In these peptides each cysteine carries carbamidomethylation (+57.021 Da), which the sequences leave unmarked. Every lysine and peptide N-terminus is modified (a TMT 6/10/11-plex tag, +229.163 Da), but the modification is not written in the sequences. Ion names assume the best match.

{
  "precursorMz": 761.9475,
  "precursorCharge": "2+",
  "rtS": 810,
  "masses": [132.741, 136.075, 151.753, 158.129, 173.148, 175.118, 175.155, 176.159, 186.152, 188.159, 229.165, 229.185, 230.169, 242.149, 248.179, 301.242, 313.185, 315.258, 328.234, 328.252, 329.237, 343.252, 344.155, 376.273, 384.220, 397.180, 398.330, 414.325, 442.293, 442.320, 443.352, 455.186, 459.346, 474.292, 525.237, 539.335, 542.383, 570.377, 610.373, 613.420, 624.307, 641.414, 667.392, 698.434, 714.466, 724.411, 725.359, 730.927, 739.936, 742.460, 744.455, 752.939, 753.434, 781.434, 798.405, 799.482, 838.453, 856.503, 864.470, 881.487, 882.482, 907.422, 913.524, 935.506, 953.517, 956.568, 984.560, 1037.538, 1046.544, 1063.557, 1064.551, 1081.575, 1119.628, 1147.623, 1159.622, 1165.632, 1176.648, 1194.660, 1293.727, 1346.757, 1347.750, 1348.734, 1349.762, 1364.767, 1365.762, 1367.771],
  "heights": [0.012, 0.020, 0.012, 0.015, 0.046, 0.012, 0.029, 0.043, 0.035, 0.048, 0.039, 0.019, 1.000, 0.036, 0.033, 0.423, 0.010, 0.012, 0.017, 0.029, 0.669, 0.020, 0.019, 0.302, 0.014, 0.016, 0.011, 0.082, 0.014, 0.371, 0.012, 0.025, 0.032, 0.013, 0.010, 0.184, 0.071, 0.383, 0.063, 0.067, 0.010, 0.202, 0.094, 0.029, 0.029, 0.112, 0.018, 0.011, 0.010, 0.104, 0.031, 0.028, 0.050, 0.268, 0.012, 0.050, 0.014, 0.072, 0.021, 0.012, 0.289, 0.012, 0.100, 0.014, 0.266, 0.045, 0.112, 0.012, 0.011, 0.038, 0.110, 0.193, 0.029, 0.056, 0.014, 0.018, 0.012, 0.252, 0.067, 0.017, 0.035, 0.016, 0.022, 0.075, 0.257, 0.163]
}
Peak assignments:
immonium Y: 136.075
whole tag: 230.169
int(IQ): 242.149
a1: 301.242
int(IQA): 313.185
b1: 329.237
y1: 376.273
a2: 414.325
b2: 442.320
y2: 539.335
a3: 542.383
b3: 570.377
y3: 610.373
a4: 613.420
b4: 641.414
y4: 667.392
a5: 714.466
y5: 724.411
b5: 742.460
precursor-H2O 2+: 752.939
precursor-NH3 2+: 753.434
y6: 781.434
b6: 799.482
b7: 856.503
y7-H2O: 864.470
y7: 882.482
b8: 913.524
y8-H2O: 935.506
y8: 953.517
a9: 956.568
b9: 984.560
y9-H2O: 1063.557
y9-NH3: 1064.551
y9: 1081.575
a10: 1119.628
b10: 1147.623
y10-H2O: 1176.648
y10: 1194.660
Sequence: VIQATGGGAYK
Confidence: near certain, 99%
Lower-ranked matches: none found
Elemental formula: C63[13C]8H117N15[15N]2O19
Explained intensity: 81%
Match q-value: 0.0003
Precursor neutral mass: 1521.880 Da

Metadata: The proteins were cleaved with trypsin. Precursors were fragmented using HCD.